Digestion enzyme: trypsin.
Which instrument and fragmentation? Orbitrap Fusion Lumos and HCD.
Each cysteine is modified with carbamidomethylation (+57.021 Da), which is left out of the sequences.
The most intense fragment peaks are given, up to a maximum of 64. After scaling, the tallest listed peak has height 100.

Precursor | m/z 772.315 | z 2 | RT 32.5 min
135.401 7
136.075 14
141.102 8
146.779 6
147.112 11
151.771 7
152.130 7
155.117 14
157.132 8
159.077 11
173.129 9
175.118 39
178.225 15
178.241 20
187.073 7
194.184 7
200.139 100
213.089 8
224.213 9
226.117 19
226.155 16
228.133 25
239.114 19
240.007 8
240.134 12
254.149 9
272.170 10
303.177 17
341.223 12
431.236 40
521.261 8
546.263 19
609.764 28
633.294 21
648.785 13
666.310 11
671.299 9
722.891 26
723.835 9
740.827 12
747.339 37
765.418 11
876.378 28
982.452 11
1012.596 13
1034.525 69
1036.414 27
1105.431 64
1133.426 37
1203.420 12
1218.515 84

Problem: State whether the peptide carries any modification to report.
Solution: Yes, it bears phosphorylation on S4.

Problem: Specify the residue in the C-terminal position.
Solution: R, arginine.

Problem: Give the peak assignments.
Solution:
a2: 200.139
y11-H3PO4: 1218.515
y10-H3PO4: 1105.431
y4: 431.236
y1: 175.118
y7: 747.339
y8: 876.378
y11-H3PO4^2: 609.764
y9: 1036.414
b2: 228.133
y6: 633.294
y5: 546.263
y3: 303.177
b3: 341.223
y10: 1203.420
y12-H3PO4^2: 666.310

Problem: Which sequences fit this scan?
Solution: NLLS[+79.9663]CENSDQGAR [99%]

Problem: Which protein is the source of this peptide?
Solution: Glutamate decarboxylase 1 (Gad1, P48318), residues 74 to 86.

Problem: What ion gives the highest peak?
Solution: Identity of m/z 200.139: a2 - the first 2 residues (NL), charge 1+, minus CO.

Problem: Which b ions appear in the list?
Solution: b2 and b3.